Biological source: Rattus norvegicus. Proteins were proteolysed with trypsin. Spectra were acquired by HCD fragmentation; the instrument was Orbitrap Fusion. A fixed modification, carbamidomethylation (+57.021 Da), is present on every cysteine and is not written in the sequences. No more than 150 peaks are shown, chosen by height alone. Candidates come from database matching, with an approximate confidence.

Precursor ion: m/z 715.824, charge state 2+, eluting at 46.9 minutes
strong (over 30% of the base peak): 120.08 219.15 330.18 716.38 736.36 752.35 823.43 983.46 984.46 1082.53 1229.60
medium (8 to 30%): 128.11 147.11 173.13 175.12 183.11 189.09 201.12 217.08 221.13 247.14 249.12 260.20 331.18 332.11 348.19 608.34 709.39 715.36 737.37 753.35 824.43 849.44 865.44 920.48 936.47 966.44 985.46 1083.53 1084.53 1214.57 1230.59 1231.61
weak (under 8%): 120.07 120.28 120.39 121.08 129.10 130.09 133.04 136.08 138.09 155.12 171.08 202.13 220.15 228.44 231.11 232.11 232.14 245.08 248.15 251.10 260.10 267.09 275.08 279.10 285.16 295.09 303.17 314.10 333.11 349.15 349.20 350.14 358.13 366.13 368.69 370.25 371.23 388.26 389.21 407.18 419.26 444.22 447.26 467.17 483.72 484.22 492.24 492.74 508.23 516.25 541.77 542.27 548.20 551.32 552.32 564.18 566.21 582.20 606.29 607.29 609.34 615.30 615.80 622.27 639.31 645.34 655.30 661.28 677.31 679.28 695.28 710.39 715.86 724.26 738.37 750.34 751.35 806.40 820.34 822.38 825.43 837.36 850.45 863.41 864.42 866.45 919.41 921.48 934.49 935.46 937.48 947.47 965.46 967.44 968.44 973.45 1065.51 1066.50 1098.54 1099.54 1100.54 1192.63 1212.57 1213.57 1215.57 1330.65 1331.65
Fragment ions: 175.12 y1, 389.21 y3, 639.31 y5, 752.35 y6, 865.44 y7, 936.47 y8, 1099.54 y9, 1214.57 y10, 217.08 b2, 332.11 b3, 566.21 b5, 679.28 b6, 1082.53 y9-NH3, 314.10 b3-H2O, 548.20 b5-H2O, 661.28 b6-H2O, 189.09 a2, 348.19 internal-YAL, 350.14 internal-DYA, 136.08 imm(Y), 333.11 b3 isotope, 349.20 internal-YAL isotope, 753.35 y6 isotope, 866.45 y7 isotope, 937.48 y8 isotope, 1083.53 y9-NH3 isotope, 1084.53 y9-NH3 2nd isotope, 1100.54 y9 isotope, 1215.57 y10 isotope
Shortlist:
1) SEDYALP(ox)SYVDR (0.50)